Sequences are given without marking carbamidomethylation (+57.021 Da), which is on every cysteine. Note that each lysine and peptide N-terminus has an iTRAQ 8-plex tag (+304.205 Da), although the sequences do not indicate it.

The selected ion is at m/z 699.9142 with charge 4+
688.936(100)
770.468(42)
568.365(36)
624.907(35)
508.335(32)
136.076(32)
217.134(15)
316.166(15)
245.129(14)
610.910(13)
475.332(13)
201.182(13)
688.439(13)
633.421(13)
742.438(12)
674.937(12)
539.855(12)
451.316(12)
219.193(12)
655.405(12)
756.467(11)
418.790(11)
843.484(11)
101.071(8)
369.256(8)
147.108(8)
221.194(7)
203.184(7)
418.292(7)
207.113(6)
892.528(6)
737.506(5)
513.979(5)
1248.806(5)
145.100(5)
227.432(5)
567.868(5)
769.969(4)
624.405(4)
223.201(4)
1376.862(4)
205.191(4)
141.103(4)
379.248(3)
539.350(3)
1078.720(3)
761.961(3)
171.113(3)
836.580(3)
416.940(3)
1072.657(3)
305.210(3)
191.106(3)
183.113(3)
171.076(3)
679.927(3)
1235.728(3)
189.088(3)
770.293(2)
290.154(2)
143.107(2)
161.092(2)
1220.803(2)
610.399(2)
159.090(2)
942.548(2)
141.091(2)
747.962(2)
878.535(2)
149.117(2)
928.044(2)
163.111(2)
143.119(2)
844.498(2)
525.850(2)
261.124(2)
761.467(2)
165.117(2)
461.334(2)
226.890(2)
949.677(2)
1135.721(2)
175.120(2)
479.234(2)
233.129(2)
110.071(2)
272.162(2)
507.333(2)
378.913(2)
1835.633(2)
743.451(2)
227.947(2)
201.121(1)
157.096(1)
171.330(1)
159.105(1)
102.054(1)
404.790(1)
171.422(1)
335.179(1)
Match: KVLEGLQYPFAVTSFGK (prob. 0.99)
Modifications: only the fixed ones | Precursor mass error: -2.7 ppm | Explained intensity: 66% | Bonds covered: 15 of 16 | Protein: Nidogen-1 (NID1, A0A452FG20) | Organism: Capra hircus | Precursor neutral mass: 2795.628 Da | Order taken from the database: P9-F10
What each peak is: 101.071: imm Q, 102.054: imm E, 136.076: imm Y, 161.092: int(TS-CO), 171.076: int(TS-H2O), 171.113: int(GL), 183.113: int(VT-H2O), 189.088: int(TS), 201.121: int(VT), 217.134: int(PF-CO), 233.129: int(YP-CO), 245.129: int(PF), 261.124: int(YP), 305.210: intact tag, 316.166: int(PFA), 369.256: b1++, 418.790: b2++, 451.316: y1, 475.332: b3++, 508.335: y2, 539.855: b4++, 568.365: b5++, 624.907: b6++, 655.405: y3, 679.927: b7-H2O++, 688.936: b7++, 737.506: b1, 742.438: y4, 761.467: b8-H2O++, 761.961: b8-NH3++, 770.468: b8++, 836.580: b2, 843.484: y5, 892.528: b10++, 928.044: b11++, 942.548: y6, 1135.721: b5, 1248.806: b6, 1376.862: b7

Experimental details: The sample material stems from Capra hircus. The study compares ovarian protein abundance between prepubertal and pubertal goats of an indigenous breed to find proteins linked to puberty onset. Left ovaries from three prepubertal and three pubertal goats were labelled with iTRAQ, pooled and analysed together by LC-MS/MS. Conditions of this sample: strain: Anhui white goat; material: ovary; itraq mix: prepubertal and pubertal ovaries. The proteins were cleaved with trypsin. MS used: Q Exactive HF.